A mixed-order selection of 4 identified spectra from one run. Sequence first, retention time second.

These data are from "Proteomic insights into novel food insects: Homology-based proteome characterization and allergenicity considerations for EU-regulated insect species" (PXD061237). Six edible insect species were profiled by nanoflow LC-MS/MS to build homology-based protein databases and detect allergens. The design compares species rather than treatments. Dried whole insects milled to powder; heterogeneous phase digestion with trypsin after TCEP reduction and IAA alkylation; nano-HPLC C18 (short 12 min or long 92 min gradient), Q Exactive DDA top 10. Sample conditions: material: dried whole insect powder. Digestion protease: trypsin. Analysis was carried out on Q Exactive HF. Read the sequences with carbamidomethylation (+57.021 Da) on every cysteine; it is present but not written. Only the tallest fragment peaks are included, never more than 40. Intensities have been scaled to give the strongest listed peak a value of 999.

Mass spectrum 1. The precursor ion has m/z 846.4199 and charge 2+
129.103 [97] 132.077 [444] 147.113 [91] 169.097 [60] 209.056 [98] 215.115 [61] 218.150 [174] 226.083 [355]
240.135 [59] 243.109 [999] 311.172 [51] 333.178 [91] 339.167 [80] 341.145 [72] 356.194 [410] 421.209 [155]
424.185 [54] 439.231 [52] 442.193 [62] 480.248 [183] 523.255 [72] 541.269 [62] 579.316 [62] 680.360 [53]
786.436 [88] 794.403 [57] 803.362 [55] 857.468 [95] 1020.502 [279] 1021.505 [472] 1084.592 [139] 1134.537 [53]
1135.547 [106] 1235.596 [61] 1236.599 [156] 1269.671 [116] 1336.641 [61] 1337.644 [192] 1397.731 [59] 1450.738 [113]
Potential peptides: {"NQLTTNPENTVFDAK": "99%"}
Labelled peaks: b2 (243.109), b3 (356.194), b2-NH3 (226.083), y9 (1020.502), y4 (480.248), y2 (218.150), y1-H2O (129.103), y1 (147.113), y3 (333.178), b3-NH3 (339.167), int(NPE) (341.145), b5-NH3 (541.269), y5 (579.316), int(TNPE) (442.193), y12 (1336.641), y11 (1235.596), a2 (215.115), y7 (794.403), y6 (680.360), y10 (1134.537), b4-H2O (439.231)
Retention time: 30.2 min

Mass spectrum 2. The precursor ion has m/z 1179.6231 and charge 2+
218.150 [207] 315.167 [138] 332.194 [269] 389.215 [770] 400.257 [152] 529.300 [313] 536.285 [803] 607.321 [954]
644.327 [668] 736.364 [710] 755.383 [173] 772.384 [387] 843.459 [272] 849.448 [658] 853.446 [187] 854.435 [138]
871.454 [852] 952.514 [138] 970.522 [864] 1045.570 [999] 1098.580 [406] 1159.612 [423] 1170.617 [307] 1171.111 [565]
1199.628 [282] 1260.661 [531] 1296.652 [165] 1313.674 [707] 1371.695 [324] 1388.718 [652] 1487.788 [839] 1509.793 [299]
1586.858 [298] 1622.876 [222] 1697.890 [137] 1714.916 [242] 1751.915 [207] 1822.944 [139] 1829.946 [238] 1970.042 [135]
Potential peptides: {"KGTLEDQVVQTNPVLEAFGNAK": "99%"}
Labelled peaks: y10 (1045.570), y6 (607.321), b9 (970.522), b8 (871.454), y14 (1487.788), y5 (536.285), y4 (389.215), y7 (736.364), b12 (1313.674), b6 (644.327), y8 (849.448), y13 (1388.718), prec-NH3++ (1171.111), y12 (1260.661), y11 (1159.612), b10 (1098.580), b7 (772.384), y13-NH3 (1371.695), b5 (529.300), prec-H2O++ (1170.617), b14 (1509.793), y15 (1586.858), b11 (1199.628), a8 (843.459), y3 (332.194), y16 (1714.916), y17 (1829.946), b15 (1622.876), y2 (218.150), b16 (1751.915), b8-H2O (853.446), b12-NH3 (1296.652), b4 (400.257), b17 (1822.944), y3-NH3 (315.167), b9-H2O (952.514), b8-NH3 (854.435), y16-NH3 (1697.890), b18 (1970.042)
Retention time: 43.0 min

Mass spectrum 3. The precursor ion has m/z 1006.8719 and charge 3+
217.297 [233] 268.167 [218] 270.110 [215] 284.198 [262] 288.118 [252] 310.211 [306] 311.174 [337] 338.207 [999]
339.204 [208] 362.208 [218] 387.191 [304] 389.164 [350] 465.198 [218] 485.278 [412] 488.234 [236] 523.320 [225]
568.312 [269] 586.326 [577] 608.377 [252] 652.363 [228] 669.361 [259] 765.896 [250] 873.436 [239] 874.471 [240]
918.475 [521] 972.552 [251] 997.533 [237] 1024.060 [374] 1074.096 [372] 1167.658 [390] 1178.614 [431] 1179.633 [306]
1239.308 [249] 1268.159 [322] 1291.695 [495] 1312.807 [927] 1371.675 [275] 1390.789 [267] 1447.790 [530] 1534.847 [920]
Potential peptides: {"(-17.03)-QLLFTTDAVVAENVSGVILFHETLYQK": "99%"}
Labelled peaks: b3 (338.207), y13 (1534.847), b5 (586.326), y12 (1447.790), y7 (918.475), y10 (1291.695), y9 (1178.614), b4 (485.278), y18++ (1024.060), int(TTDA) (389.164), a3 (310.211), b5-H2O (568.312), y11 (1390.789), b6-H2O (669.361), int(TDA) (288.118), y15++ (874.471), b8 (873.436), y5 (652.363), int(LFT) (362.208), int(FTTD) (465.198), int(TDA-H2O) (270.110)
Retention time: 70.8 min

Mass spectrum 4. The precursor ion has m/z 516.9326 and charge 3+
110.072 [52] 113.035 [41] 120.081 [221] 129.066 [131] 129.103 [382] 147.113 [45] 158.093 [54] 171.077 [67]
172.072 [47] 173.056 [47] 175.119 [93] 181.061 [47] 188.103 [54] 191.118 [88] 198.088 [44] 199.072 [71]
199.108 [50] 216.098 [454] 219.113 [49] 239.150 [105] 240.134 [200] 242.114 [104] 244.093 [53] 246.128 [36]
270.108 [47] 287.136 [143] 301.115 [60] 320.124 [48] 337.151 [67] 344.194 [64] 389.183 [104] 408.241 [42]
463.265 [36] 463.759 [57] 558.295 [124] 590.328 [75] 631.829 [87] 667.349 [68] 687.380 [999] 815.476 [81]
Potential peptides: {"TNAFGDQKPGTSGLR": "99%"}
Labelled peaks: y7 (687.380), b2 (216.098), immonium F (120.081), b3 (287.136), y11++ (558.295), y1 (175.119), int(AF-CO) (191.118), y12++ (631.829), y8 (815.476), y6 (590.328), b2-NH3 (199.072), y13++ (667.349), y7++ (344.194), int(GDQ) (301.115), y9-NH3++ (463.759), a2 (188.103), y1-NH3 (158.093), int(DQ) (244.093), int(AF) (219.113), int(FGD) (320.124), b3-NH3 (270.108), int(GD) (173.056), b2-H2O (198.088), y8++ (408.241), y9-H2O++ (463.265)
Retention time: 19.0 min